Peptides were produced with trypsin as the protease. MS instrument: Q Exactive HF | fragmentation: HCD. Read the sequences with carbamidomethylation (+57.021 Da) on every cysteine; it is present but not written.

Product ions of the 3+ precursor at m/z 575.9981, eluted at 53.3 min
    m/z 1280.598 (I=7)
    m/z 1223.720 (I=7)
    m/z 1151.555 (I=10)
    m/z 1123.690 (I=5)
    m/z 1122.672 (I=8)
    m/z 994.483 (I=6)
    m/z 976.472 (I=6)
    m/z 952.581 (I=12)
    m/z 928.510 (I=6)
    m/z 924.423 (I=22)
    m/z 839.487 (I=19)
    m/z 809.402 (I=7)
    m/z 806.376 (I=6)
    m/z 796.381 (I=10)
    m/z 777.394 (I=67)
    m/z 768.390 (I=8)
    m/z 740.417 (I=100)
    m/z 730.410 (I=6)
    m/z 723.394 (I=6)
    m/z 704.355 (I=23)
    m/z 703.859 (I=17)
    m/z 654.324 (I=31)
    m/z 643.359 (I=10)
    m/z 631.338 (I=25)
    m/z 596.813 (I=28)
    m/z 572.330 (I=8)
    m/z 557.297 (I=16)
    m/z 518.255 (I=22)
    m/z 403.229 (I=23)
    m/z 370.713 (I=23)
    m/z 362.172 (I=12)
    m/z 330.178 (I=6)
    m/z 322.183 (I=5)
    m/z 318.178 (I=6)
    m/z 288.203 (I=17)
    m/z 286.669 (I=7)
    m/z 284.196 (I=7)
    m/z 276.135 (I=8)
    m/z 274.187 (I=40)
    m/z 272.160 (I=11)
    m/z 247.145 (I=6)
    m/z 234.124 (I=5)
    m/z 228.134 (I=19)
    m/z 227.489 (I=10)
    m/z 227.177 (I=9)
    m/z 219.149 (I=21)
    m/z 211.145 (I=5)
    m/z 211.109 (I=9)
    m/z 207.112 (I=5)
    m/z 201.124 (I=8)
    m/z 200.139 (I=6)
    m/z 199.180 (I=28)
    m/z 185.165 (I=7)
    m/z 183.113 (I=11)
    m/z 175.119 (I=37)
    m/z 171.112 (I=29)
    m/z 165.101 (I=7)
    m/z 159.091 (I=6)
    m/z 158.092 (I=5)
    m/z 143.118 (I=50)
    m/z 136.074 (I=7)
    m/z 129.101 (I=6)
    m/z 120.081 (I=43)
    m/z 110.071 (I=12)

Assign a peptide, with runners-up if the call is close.
1) LNFQTGLLVPAHIFR (99%)

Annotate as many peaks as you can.
imm. H (110.071), imm. F (120.081), y1-NH3 (158.092), y1 (175.119), a2 (200.139), b2-NH3 (211.109), b2 (228.134), int. TGL (272.160), int. GLL (284.196), y4 2+ (286.669), y2 (322.183), y6 2+ (370.713), y4 (572.330), y5 (643.359), y6-NH3 (723.394), y6 (740.417), y7 (839.487), y8 (952.581), y10 (1122.672), y11 (1223.720)

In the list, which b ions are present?
b2.

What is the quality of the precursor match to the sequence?
-0.1 ppm, based on a calculated m/z of 575.9981.

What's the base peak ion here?
You are looking at y6 at m/z 740.417, which corresponds to the last 6 residues (PAHIFR), charge 1+.

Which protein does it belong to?
Fibulin-2 (FBLN2, E1BEB4), residues 1114 to 1128.